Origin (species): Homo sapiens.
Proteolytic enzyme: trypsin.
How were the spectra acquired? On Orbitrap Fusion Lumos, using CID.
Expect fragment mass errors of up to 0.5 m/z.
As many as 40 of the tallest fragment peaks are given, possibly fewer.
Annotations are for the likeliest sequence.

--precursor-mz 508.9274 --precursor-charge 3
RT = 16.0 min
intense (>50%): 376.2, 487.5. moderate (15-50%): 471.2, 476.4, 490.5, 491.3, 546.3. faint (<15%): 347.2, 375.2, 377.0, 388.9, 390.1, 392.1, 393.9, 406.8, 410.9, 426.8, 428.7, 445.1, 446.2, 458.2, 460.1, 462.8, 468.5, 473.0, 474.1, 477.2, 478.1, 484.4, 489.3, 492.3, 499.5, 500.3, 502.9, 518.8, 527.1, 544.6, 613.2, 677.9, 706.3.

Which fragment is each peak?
{"376.2": "y1", "489.3": "y2", "546.3": "y3", "406.8": "y5^2", "544.6": "y7^2", "613.2": "y8^2", "677.9": "y9^2", "706.3": "y10^2", "490.5": "b8^2", "518.8": "b9^2", "502.9": "p-H2O^3"}

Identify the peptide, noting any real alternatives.
IGEHM[+15.9949]EEHGIK[+229.1629], probability 0.99

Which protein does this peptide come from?
Thioredoxin reductase 1, cytoplasmic (TXNRD1, Q16881), residues 386 to 396.